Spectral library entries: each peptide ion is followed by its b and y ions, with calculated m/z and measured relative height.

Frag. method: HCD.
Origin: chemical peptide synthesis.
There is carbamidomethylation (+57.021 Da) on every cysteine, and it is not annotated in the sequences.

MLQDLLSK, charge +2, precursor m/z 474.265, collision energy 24
- 147.113 (int. 3) y1
- 234.145 (int. 9) y2
- 245.132 (int. 33) b2
- 347.229 (int. 4) y3
- 352.203 (int. 4) y6^2+
- 373.190 (int. 4) b3
- 408.745 (int. 10) y7^2+
- 460.313 (int. 5) y4
- 488.217 (int. 2) b4
- 575.340 (int. 20) y5
- 601.301 (int. 1) b5
- 703.398 (int. 100) y6
- 714.385 (int. 1) b6
- 801.417 (int. 1) b7
- 816.483 (int. 39) y7

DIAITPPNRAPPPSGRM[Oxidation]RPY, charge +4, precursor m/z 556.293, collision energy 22
- 182.081 (int. 5) y1
- 229.118 (int. 14) b2
- 300.155 (int. 10) b3
- 413.239 (int. 2) b4
- 441.716 (int. 1) y7^2+
- 514.287 (int. 2) b5
- 537.944 (int. 1) y14^3+
- 570.295 (int. 13) y15^3+
- 603.977 (int. 36) y16^3+
- 641.672 (int. 27) y17^3+
- 665.351 (int. 100) y18^3+
- 742.896 (int. 1) b15^2+

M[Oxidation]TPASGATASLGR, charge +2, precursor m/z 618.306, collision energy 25
- 175.119 (int. 1) y1
- 232.140 (int. 2) y2
- 249.090 (int. 40) b2
- 345.224 (int. 1) y3
- 346.143 (int. 1) b3
- 417.180 (int. 3) b4
- 432.257 (int. 3) y4
- 494.265 (int. 100) y11^2+
- 503.294 (int. 3) y5
- 504.212 (int. 2) b5
- 544.788 (int. 2) y12^2+
- 561.234 (int. 1) b6
- 604.341 (int. 6) y6
- 632.271 (int. 1) b7
- 675.378 (int. 3) y7
- 732.400 (int. 12) y8
- 804.356 (int. 1) b9
- 819.432 (int. 15) y9
- 890.469 (int. 6) y10
- 987.522 (int. 77) y11
- 1088.569 (int. 1) y12